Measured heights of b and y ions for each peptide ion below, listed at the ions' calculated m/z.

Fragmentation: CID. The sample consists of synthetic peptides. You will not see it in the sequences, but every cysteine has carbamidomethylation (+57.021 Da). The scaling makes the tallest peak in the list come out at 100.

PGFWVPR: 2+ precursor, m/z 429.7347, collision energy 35
155.081	34	b2+
175.119	4	y1+
272.172	41	y2+
279.163	1	y4++
302.150	40	b3+
352.698	17	y5++
371.240	49	y3+
381.208	1	y6++
488.229	20	b4+
557.319	100	y4+
587.298	21	b5+
684.350	2	b6+
704.388	65	y5+
761.409	59	y6+

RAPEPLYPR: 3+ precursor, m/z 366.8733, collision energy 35
114.576	1	b2++
163.103	1	b3++
175.119	1	y1+
218.121	9	y3++
228.146	19	b2+
272.172	19	y2+
274.663	1	y4++
276.150	32	b5++
323.190	100	y5++
325.198	1	b3+
332.692	55	b6++
414.224	15	b7++
435.235	82	y3+
436.237	21	y7++
454.241	51	b4+
462.751	1	b8++
471.756	1	y8++
548.319	10	y4+
551.294	15	b5+
645.372	10	y5+
664.378	6	b6+
827.441	1	b7+

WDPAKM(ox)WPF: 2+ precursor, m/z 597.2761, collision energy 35
263.139	10	y2+
302.114	9	b2+
373.171	1	b6++
398.197	1	y6++
399.166	1	b3+
446.723	100	y7++
449.218	2	y3+
466.210	1	b7++
470.203	1	b4+
504.236	2	y8++
514.737	9	b8++
596.254	1	y4+
724.349	2	y5+
745.334	2	b6+
795.386	2	y6+
892.439	29	y7+
931.413	13	b7+
1007.466	1	y8+
1028.466	1	b8+

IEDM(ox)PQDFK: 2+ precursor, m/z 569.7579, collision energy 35
243.134	25	b2+
269.137	1	y4++
294.181	34	y2+
317.663	1	y5++
358.161	11	b3+
391.181	1	y6++
409.208	10	y3+
448.695	6	y7++
505.196	24	b4+
513.216	5	y8++
602.249	1	b5+
634.320	60	y5+
730.308	7	b6+
781.355	18	y6+
845.335	43	b7+
896.382	100	y7+
992.403	5	b8+
1025.424	14	y8+

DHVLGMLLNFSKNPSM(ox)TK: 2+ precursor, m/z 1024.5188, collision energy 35
352.162	16	b3+
395.196	2	y3+
465.246	7	b4+
482.228	1	y4+
497.263	3	b9++
522.267	6	b5+
528.263	1	y9++
570.797	1	b10++
579.281	30	y5+
585.285	1	y10++
614.313	1	b11++
641.827	2	y11++
653.308	19	b6+
678.361	1	b12++
693.324	20	y6+
698.369	2	y12++
735.382	1	b13++
763.889	1	y13++
766.392	28	b7+
792.400	2	y14++
821.419	9	y7+
827.424	4	b15++
879.476	33	b8+
898.476	11	y16++
900.942	9	b16++
908.451	17	y8+
951.466	16	b17++
967.005	65	y17++
993.519	100	b9+
1055.519	14	y9+
1140.587	21	b10+
1169.562	33	y10+
1227.619	10	b11+
1282.646	27	y11+
1355.714	25	b12+
1395.730	18	y12+
1469.757	29	b13+
1526.771	6	y13+
1566.810	3	b14+
1583.792	21	y14+
1653.842	4	b15+
1696.876	14	y15+
1795.944	1	y16+
1800.877	2	b16+
1901.925	1	b17+
1933.003	1	y17+

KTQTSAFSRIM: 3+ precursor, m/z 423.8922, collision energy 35
150.058	10	y1+
210.125	1	y3++
230.132	3	b4++
230.150	3	b2+
253.641	8	y4++
263.142	5	y2+
273.648	15	b5++
309.166	38	b6++
327.176	100	y5++
358.208	6	b3+
362.694	18	y6++
382.701	42	b7++
406.210	31	y7++
419.243	2	y3+
426.217	1	b8++
456.734	4	y8++
459.256	7	b4+
504.267	24	b9++
506.276	98	y4+
520.763	3	y9++
546.288	28	b5+
560.809	70	b10++
571.287	6	y10++
617.325	84	b6+
653.344	69	y5+
724.381	17	y6+
764.394	4	b7+
811.413	1	y7+
851.426	1	b8+
912.461	1	y8+
1007.527	1	b9+